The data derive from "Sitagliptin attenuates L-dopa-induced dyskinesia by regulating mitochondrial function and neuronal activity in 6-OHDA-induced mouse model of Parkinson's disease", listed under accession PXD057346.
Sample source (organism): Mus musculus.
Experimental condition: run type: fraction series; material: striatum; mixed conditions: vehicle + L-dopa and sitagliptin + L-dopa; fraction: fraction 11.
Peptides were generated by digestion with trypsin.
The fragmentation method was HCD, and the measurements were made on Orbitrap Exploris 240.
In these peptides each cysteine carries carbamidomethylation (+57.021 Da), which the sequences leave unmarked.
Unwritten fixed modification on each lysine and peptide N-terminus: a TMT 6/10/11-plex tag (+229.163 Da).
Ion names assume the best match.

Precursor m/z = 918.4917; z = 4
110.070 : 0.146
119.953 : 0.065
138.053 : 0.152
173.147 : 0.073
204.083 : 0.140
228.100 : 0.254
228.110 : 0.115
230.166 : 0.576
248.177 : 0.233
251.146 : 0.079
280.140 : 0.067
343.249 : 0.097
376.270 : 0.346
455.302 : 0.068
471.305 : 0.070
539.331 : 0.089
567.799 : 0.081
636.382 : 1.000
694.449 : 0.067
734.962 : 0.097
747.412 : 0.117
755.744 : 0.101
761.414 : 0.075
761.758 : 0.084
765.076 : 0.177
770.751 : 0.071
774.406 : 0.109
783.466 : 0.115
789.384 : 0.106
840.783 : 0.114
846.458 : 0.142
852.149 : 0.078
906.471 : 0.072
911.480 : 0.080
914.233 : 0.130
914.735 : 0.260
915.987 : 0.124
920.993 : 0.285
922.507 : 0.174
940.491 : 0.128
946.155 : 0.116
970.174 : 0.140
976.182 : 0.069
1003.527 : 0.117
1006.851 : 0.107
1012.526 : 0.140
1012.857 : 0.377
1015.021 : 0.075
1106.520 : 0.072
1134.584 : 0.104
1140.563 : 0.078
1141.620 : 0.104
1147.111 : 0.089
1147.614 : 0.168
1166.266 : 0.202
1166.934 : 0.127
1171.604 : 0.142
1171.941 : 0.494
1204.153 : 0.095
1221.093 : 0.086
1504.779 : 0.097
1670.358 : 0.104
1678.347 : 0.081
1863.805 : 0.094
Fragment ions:
y1 +K: 376.270
y2 +Y: 539.331
y3 +P: 636.382
y6 +SAQ: 922.507
y8 +PD: 1134.584
y8^2+: 567.799
y14^2+: 915.987
b1 +L: 343.249
b2 +Q: 471.305
b10^2+: 783.466
b12^2+ +CD: 920.993
b16^3+: 770.751
b18^3+ +IN: 846.458
b21^3+ +PDS: 946.155
b23^3+ +AQ: 1012.526
y4-NH3: 747.412
b16-NH3^2+: 1147.111
precursor-NH3^4+: 914.233
whole tag: 230.166
b23^3+ M+1: 1012.857
b16-NH3^2+ M+1: 1147.614
Assignment: LQKPNAAIRDCDRAIEINPDSAQPYK
Est. probability: 0.90
Other possibilities: nothing close
PTMs: only the fixed ones | Molecular formula: C151[13C]12H267N42[15N]3O48S | Theoretical neutral mass: 3669.9869 Da | Matched intensity: 46% | Cleavages seen: 11 of 25 | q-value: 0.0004 | From protein: Hsc70-interacting protein (St13, Q99L47) | Protein positions: 160-185 | Species: Mus musculus | Neutral mass: 3669.938 Da | Order taken from the database: K3-D10, C11-D12, R13-E16, I17-N18, P19-D20, A22-Q23